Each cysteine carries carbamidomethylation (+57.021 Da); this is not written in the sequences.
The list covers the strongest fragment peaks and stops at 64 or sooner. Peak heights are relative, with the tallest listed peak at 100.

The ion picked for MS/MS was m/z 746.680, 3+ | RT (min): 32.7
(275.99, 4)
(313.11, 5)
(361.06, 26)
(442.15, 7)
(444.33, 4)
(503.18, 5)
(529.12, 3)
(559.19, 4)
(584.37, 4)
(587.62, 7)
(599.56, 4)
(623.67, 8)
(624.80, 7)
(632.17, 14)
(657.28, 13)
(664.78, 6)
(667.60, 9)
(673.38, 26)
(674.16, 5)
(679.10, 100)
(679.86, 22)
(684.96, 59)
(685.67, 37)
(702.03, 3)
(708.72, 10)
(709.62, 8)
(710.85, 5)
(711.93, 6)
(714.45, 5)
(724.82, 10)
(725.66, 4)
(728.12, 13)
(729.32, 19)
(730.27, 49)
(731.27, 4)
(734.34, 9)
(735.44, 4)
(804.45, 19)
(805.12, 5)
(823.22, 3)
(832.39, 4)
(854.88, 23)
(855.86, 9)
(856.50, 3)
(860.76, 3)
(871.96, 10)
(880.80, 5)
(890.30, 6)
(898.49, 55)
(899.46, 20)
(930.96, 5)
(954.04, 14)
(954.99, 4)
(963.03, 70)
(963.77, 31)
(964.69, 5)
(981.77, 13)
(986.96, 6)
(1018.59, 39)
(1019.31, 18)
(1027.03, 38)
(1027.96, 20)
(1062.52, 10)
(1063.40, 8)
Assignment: LAQESTM(ox)DVENDKQQLDEK isolated at M+1
Reliability: 90%
Mods: oxidation on M7; Formula: C90H149N25O39S; Calculated monoisotopic mass: 2236.0165 Da; Explained intensity: 39%
Assignments:
y5: 632.17
y9^2+: 559.19
y10^2+: 623.67
y11^2+: 673.38
y13^2+: 804.45
y14^2+: 854.88
y15^2+: 898.49
y16^2+: 963.03
y17^2+: 1027.03
y17^3+: 684.96
y18^2+: 1062.52
y18^3+: 708.72
b3: 313.11
b4: 442.15
b5: 529.12
b17^2+: 981.77
y16-18^2+: 954.04

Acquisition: Proteolysis: trypsin. Which fragmentation method? CID. Fragment masses are of low resolution, good to about 0.5 m/z.